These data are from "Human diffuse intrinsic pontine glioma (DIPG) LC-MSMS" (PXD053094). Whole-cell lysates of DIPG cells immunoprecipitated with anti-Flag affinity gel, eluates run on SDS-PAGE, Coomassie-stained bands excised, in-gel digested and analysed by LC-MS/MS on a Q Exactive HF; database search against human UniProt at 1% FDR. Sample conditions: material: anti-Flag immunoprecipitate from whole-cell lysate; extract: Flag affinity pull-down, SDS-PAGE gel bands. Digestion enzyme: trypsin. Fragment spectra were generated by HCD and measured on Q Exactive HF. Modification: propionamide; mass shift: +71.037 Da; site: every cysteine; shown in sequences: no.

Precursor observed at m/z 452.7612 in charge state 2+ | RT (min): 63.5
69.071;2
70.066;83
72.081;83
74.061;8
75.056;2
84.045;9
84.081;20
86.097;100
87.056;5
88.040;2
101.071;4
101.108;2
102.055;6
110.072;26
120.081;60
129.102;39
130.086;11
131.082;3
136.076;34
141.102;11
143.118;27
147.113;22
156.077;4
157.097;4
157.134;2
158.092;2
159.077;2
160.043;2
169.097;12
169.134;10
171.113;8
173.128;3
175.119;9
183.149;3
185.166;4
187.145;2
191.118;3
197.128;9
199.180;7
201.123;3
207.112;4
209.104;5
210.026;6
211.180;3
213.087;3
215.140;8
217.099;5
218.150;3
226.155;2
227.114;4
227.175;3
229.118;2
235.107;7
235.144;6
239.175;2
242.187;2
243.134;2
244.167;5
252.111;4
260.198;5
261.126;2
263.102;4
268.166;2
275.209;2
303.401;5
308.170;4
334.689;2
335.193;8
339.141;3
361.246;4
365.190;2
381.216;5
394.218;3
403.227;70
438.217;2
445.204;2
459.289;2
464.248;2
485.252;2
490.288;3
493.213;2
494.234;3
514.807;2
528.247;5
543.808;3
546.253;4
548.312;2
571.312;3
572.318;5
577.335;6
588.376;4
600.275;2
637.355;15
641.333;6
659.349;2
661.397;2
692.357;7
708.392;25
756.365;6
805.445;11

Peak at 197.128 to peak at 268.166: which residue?
Difference 71.038, in line with alanine (A) (residue mass 71.037).

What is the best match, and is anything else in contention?
VPAFETLK
Assignment confidence: 0.99

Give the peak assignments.
y1 147.113, y2 260.198, y3 361.246, y4 490.288, y5 637.355, y6 708.392, y7 805.445, y7^2 403.227, b2 197.128, b3 268.166, y1-H2O 129.102, y1-NH3 130.086, y2-H2O 242.187, y7-H2O^2 394.218, a2 169.134, PA-CO internal 141.102, PA internal 169.097, TL-CO internal 187.145, TL internal 215.140, PAFET internal 546.253, immonium P 70.066, immonium V 72.081, immonium T 74.061, immonium E-H2O 84.045, immonium K-NH3 84.081, immonium L/I 86.097, immonium K 101.108, immonium E 102.055, immonium F 120.081

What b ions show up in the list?
b2 and b3.

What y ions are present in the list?
y1, y2, y3, y4, y5, y6 and y7.

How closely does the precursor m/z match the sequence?
The calculated m/z comes out at 452.7606, for an error of +1.4 ppm.

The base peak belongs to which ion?
That peak, m/z 86.097, is immonium L/I: the immonium ion of leucine or isoleucine.